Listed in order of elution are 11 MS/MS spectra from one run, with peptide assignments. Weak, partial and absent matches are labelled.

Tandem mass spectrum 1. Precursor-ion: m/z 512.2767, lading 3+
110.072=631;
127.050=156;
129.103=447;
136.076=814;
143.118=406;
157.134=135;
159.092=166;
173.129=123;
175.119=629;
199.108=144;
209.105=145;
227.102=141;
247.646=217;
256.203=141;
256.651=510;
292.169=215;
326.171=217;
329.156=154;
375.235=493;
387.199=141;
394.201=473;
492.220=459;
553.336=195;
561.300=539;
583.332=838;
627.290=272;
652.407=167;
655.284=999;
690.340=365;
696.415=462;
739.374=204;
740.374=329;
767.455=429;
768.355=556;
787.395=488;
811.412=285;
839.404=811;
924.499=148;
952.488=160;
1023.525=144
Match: [+57.0215]-RDYYLALAHTVR, 0.65; or RD[+57.0215]YYLALAHTVR, 0.05; or anything else, 0.30
The site of the modification is ambiguous.
Precursor neutral mass: 1533.808 Da
Interpreted peaks (best match): 175.12 y(1) | 375.24 y(3) | 256.65 y(4)(2+) | 583.33 y(5) | 292.17 y(5)(2+) | 696.42 y(6) | 767.46 y(7) | 329.16 b(2) | 492.22 b(3) | 655.28 b(4) | 839.40 b(6) | 952.49 b(7) | 1023.53 b(8) | 247.65 y(4)-H2O(2+) | 627.29 a(4) | 811.41 a(6) | 924.50 a(7) | 209.11 int. AH | 110.07 H immonium | 136.08 Y immonium

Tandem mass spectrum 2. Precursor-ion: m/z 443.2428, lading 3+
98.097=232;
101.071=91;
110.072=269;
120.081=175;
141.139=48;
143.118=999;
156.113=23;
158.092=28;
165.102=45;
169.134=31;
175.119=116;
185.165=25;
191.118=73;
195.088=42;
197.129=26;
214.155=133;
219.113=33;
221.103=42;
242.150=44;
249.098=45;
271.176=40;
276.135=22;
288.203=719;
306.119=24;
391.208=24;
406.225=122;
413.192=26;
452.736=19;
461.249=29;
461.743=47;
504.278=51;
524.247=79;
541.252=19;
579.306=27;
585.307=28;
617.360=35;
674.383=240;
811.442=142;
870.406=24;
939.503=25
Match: [+57.0215]-IAFQHGITDLR, 0.90
Elemental formula: C59H94N18O17; Bond coverage: 9 of 10; Precursor neutral mass: 1326.707 Da
Interpreted peaks: 175.12 y(1) | 288.20 y(2) | 504.28 y(4) | 617.36 y(5) | 674.38 y(6) | 811.44 y(7) | 406.23 y(7)(2+) | 939.50 y(8) | 579.31 y(10)(2+) | 242.15 b(2) | 158.09 y(1)-NH3 | 271.18 y(2)-NH3 | 461.25 y(8)-H2O(2+) | 461.74 y(8)-NH3(2+) | 143.12 a(1) | 214.16 a(2) | 191.12 int. AF-CO | 195.09 int. HG | 219.11 int. AF | 276.14 int. FQ | 413.19 int. FQH | 101.07 Q immonium | 110.07 H immonium | 120.08 F immonium

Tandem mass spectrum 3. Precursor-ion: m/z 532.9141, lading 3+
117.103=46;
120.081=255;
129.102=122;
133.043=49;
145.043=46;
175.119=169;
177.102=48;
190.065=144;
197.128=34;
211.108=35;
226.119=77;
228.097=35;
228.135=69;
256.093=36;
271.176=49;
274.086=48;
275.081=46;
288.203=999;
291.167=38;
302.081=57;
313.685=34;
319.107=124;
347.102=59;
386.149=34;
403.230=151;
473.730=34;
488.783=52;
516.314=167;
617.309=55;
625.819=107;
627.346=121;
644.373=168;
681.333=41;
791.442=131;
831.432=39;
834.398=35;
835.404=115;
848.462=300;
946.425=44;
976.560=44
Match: [+57.0215]-C[+57.0215]EC[+57.0215]NKGFQLDLR, 0.75; or anything else, 0.25
Precursor neutral mass: 1595.720 Da
Interpreted peaks: 175.12 y(1) | 288.20 y(2) | 403.23 y(3) | 516.31 y(4) | 644.37 y(5) | 791.44 y(6) | 848.46 y(7) | 976.56 y(8) | 488.78 y(8)(2+) | 625.82 y(10)(2+) | 347.10 b(2) | 271.18 y(2)-NH3 | 627.35 y(5)-NH3 | 313.69 y(5)-H2O(2+) | 831.43 y(7)-NH3 | 617.31 y(10)-NH3(2+) | 681.33 y(11)-H2O(2+) | 190.07 a(1) | 319.11 a(2) | 275.08 int. C[+57.0215]N | 120.08 F immonium | 133.04 C(cam) immonium

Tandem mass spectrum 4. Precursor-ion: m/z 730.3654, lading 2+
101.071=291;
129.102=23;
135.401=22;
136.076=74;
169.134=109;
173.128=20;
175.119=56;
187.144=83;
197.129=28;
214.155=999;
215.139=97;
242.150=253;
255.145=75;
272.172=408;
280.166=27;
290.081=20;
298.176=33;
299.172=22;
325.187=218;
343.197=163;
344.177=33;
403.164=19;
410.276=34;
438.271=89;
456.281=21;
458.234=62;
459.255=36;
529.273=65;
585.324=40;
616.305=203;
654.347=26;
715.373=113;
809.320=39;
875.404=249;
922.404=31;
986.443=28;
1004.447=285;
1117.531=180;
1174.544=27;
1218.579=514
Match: [+57.0215]-AITLEC[+57.0215]VSAGEPR, 0.70; or anything else, 0.30
Precursor neutral mass: 1458.716 Da
Interpreted peaks: 175.12 y(1) | 272.17 y(2) | 458.23 y(4) | 529.27 y(5) | 616.31 y(6) | 715.37 y(7) | 875.40 y(8) | 1004.45 y(9) | 1117.53 y(10) | 1218.58 y(11) | 242.15 b(2) | 343.20 b(3) | 456.28 b(4) | 585.32 b(5) | 255.15 y(2)-NH3 | 986.44 y(9)-H2O | 325.19 b(3)-H2O | 438.27 b(4)-H2O | 101.07 a(1) | 214.16 a(2) | 187.14 int. IT-CO | 197.13 int. IT-H2O | 215.14 int. IT | 290.08 int. EC[+57.0215] | 403.16 int. LEC[+57.0215]

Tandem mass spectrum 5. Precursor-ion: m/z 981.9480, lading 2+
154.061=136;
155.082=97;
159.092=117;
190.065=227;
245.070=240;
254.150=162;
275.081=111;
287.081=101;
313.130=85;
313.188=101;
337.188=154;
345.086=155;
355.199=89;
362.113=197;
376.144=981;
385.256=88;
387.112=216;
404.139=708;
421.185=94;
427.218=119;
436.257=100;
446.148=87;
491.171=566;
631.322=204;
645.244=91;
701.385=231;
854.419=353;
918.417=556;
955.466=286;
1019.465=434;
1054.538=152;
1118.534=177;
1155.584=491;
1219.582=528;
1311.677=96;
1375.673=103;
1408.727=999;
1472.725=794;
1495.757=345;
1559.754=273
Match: [+57.0215]-C[+57.0215]WSPGVTVTPEM[+15.9949]C[+57.0215]PIR, 0.55; or [+57.0215]-C[+57.0215]WSPGVTVTP[+15.9949]EMC[+57.0215]PIR, 0.15; or anything else, 0.30
The site of the modification is ambiguous.
Precursor neutral mass: 1961.881 Da
Interpreted peaks (best match): 385.26 y(3) | 918.42 y(7) | 1019.47 y(8) | 1118.53 y(9) | 1219.58 y(10) | 1375.67 y(12) | 1472.73 y(13) | 1559.75 y(14) | 404.14 b(2) | 491.17 b(3) | 645.24 b(5) | 854.42 y(7)-CH4SO | 955.47 y(8)-CH4SO | 1054.54 y(9)-CH4SO | 1155.58 y(10)-CH4SO | 1311.68 y(12)-CH4SO | 1408.73 y(13)-CH4SO | 1495.76 y(14)-CH4SO | 190.07 a(1) | 376.14 a(2) | 155.08 int. PG | 254.15 int. PGV | 355.20 int. PGVT | 427.22 int. VTPE | 159.09 W immonium

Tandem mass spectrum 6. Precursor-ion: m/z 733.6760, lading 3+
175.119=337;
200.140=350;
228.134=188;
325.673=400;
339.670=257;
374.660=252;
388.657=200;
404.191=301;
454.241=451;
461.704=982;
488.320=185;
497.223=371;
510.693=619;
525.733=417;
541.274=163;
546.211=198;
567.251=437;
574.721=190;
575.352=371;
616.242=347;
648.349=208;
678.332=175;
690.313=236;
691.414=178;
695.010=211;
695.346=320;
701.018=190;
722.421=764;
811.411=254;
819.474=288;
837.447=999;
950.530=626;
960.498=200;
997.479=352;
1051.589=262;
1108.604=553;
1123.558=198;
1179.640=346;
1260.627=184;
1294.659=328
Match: RIS[+79.9663]DSHEDAGTLDFSSLLR, 0.85; or RISDS[+79.9663]HEDAGTLDFSSLLR, 0.10
The site of the modification is ambiguous.
Elemental formula: C89H144N27O36P; Bond coverage: 11 of 18; Precursor neutral mass: 2198.006 Da
Interpreted peaks (best match): 175.12 y(1) | 488.32 y(4) | 575.35 y(5) | 722.42 y(6) | 837.45 y(7) | 950.53 y(8) | 1051.59 y(9) | 1108.60 y(10) | 1179.64 y(11) | 1294.66 y(12) | 388.66 b(6)(2+) | 510.69 b(8)(2+) | 546.21 b(9)(2+) | 574.72 b(10)(2+) | 454.24 b(4)-H3PO4 | 541.27 b(5)-H3PO4 | 678.33 b(6)-H3PO4 | 339.67 b(6)-H3PO4(2+) | 404.19 b(7)-H3PO4(2+) | 461.70 b(8)-H3PO4(2+) | 497.22 b(9)-H3PO4(2+) | 525.73 b(10)-H3PO4(2+) | 616.24 b(11)-H2O(2+) | 690.31 b(13)-H3PO4(2+) | 701.02 precursor-H3PO4(3+)

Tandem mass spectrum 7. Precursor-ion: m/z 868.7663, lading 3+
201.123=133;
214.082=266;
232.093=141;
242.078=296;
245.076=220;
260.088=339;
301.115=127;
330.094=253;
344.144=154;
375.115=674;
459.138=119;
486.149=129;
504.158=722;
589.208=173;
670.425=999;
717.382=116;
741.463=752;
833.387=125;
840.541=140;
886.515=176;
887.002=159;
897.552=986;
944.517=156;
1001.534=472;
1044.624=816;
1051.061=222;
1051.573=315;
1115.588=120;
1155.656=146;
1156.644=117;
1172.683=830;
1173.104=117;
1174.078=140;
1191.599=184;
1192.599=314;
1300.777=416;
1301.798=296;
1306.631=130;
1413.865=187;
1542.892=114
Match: [+57.0215]-SDDEVDDSAAELKQFGVAPLTIAR, 0.75; or anything else, 0.25
Precursor neutral mass: 2603.277 Da
Interpreted peaks: 670.43 y(6) | 741.46 y(7) | 897.55 y(9) | 1044.62 y(10) | 1172.68 y(11) | 1300.78 y(12) | 1413.87 y(13) | 1542.89 y(14) | 886.52 y(17)(2+) | 1001.53 y(19)(2+) | 1051.06 y(20)(2+) | 1115.59 y(21)(2+) | 1173.10 y(22)(2+) | 260.09 b(2) | 375.12 b(3) | 504.16 b(4) | 1155.66 y(11)-NH3 | 242.08 b(2)-H2O | 486.15 b(4)-H2O | 232.09 a(2) | 245.08 int. DE | 344.14 int. DEV

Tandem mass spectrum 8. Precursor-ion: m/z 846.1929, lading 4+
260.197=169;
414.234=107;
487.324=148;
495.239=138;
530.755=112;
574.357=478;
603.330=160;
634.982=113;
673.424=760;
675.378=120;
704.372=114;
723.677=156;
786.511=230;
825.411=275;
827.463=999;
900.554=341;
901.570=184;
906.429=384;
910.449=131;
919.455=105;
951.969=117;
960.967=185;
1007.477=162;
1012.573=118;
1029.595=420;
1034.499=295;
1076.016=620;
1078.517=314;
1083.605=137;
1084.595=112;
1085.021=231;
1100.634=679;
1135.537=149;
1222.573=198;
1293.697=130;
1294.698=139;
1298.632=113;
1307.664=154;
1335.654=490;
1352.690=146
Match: [+57.0215]-FRLETSDTAGSLKADSTTETIAENIVSNILK, 0.65; or anything else, 0.35
Precursor neutral mass: 3380.742 Da
Interpreted peaks: 260.20 y(2) | 487.32 y(4) | 574.36 y(5) | 673.42 y(6) | 786.51 y(7) | 900.55 y(8) | 1029.60 y(9) | 1100.63 y(10) | 603.33 b(4) | 704.37 b(5) | 906.43 b(7) | 1007.48 b(8) | 1078.52 b(9) | 1135.54 b(10) | 1222.57 b(11) | 1335.65 b(12) | 825.41 b(15)(2+) | 919.46 b(17)(2+) | 1034.50 b(19)(2+) | 1085.02 b(20)(2+) | 723.68 b(20)(3+) | 1298.63 b(24)(2+) | 1012.57 y(9)-NH3 | 1083.61 y(10)-NH3 | 495.24 b(8)-H2O(2+) | 530.76 b(9)-H2O(2+) | 910.45 b(17)-H2O(2+) | 960.97 b(18)-H2O(2+) | 1076.02 b(20)-H2O(2+) | 1307.66 a(12) | 414.23 int. NIVS

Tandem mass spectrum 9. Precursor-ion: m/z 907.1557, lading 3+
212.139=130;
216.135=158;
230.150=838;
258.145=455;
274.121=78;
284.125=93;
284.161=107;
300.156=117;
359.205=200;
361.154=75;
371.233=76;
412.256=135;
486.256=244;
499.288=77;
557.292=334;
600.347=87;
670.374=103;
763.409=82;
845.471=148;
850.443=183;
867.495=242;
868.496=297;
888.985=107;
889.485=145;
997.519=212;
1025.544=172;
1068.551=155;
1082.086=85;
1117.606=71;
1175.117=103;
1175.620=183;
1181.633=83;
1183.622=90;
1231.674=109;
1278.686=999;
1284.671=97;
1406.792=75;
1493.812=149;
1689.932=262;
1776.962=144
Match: [+57.0215]-SLLDALC[+57.0215]ISPVSKPLAFSYLQPSR, 0.70; or anything else, 0.30
Precursor neutral mass: 2718.445 Da
Interpreted peaks: 359.21 y(3) | 600.35 y(5) | 763.41 y(6) | 850.44 y(7) | 997.52 y(8) | 1068.55 y(9) | 1181.63 y(10) | 1278.69 y(11) | 1406.79 y(12) | 1493.81 y(13) | 1689.93 y(15) | 845.47 y(15)(2+) | 1776.96 y(16) | 888.99 y(16)(2+) | 1025.54 y(18)(2+) | 1082.09 y(19)(2+) | 1117.61 y(20)(2+) | 1175.12 y(21)(2+) | 258.15 b(2) | 371.23 b(3) | 486.26 b(4) | 557.29 b(5) | 670.37 b(6) | 230.15 a(2) | 216.14 int. SK | 274.12 int. LC[+57.0215] | 284.16 int. SPV | 300.16 int. LDA | 361.15 int. C[+57.0215]IS | 412.26 int. PVSK | 889.49 y(16)(2+)+i | 1175.62 y(21)(2+)+i

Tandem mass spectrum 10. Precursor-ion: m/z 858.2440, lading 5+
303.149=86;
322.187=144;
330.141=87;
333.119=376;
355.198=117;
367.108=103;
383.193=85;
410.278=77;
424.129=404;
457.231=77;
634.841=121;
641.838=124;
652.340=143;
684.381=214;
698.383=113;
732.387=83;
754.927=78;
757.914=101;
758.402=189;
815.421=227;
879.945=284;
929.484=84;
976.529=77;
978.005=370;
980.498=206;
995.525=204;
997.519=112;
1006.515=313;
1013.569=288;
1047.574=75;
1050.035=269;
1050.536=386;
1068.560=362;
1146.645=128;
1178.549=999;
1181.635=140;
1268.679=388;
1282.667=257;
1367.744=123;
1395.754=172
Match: unassigned
Precursor neutral mass: 4286.184 Da

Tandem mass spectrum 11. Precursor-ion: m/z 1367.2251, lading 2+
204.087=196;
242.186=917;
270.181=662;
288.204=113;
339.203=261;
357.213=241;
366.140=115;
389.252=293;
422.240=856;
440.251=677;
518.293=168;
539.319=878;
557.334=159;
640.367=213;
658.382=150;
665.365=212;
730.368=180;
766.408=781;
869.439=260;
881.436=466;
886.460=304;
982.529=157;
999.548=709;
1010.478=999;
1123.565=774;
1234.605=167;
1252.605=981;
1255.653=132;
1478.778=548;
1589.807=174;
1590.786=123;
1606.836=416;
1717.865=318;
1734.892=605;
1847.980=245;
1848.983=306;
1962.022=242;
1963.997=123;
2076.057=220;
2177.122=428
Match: [+57.0215]-VISTVTNNIQQIIEIEDTFETLR, 0.65; or anything else, 0.35
Precursor neutral mass: 2732.436 Da
Interpreted peaks: 288.20 y(2) | 389.25 y(3) | 518.29 y(4) | 665.37 y(5) | 766.41 y(6) | 881.44 y(7) | 1010.48 y(8) | 1123.57 y(9) | 1252.61 y(10) | 1478.78 y(12) | 1606.84 y(13) | 1734.89 y(14) | 1847.98 y(15) | 1962.02 y(16) | 2076.06 y(17) | 2177.12 y(18) | 270.18 b(2) | 357.21 b(3) | 557.33 b(5) | 658.38 b(6) | 886.46 b(8) | 999.55 b(9) | 1255.65 b(11) | 1234.61 y(10)-H2O | 1589.81 y(13)-NH3 | 1717.87 y(14)-NH3 | 339.20 b(3)-H2O | 440.25 b(4)-H2O | 539.32 b(5)-H2O | 640.37 b(6)-H2O | 869.44 b(8)-NH3 | 982.53 b(9)-NH3 | 242.19 a(2) | 1848.98 y(15)+i

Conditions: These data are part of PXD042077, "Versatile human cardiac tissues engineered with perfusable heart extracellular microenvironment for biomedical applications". The sample analysed here came from Sus scrofa domesticus. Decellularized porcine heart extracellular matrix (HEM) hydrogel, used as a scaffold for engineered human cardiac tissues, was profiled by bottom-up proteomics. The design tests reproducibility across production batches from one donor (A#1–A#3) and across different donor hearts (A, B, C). The sample: material: decellularized heart extracellular matrix hydrogel. Digestion protease: trypsin. These are HCD spectra acquired on Q Exactive HF.